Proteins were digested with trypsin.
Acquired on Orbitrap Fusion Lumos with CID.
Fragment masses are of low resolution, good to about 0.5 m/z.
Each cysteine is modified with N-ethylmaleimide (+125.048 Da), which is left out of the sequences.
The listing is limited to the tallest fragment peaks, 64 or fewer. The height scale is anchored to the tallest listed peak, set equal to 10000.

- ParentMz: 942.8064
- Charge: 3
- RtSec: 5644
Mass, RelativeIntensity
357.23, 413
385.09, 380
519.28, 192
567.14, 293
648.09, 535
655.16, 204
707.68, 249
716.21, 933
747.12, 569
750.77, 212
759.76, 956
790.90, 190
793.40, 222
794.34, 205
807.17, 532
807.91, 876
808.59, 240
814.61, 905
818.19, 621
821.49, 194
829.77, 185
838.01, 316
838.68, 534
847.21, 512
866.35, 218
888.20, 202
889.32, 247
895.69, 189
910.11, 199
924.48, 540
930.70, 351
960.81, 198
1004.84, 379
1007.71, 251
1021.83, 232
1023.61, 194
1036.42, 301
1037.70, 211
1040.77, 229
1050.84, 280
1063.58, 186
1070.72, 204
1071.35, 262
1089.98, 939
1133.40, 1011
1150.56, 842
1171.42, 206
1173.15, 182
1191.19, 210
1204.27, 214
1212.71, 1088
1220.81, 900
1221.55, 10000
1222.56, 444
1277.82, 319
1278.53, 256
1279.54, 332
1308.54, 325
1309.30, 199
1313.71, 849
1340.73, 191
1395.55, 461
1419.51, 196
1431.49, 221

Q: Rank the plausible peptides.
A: VTAIPEGFHVVGTSPNSPFAAVENTER, probability 0.99

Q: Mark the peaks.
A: 1221.55 -> y23++ | 1212.71 -> y23-H2O++ | 1133.40 -> y10 | 759.76 -> y14++ | 1089.98 -> b22++ | 716.21 -> y13++ | 814.61 -> y23+++ | 1313.71 -> y25++ | 1150.56 -> b11 | 818.19 -> y7 | 648.09 -> y5 | 847.21 -> b17++ | 1395.55 -> b14 | 385.09 -> b4 | 1004.84 -> b20++ | 1308.54 -> b13 | 1036.42 -> y9 | 889.32 -> y8 | 1431.49 -> y13 | 888.20 -> y17++

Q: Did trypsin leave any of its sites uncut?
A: The peptide contains none.

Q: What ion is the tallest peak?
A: The signal at m/z 1221.55 is annotated y23++: the last 23 residues (PEGFHVVGTSPNSPFAAVENTER), charge 2+.

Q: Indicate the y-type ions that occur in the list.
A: y5, y7, y8, y9, y10, y13, y14, y17, y23 and y25.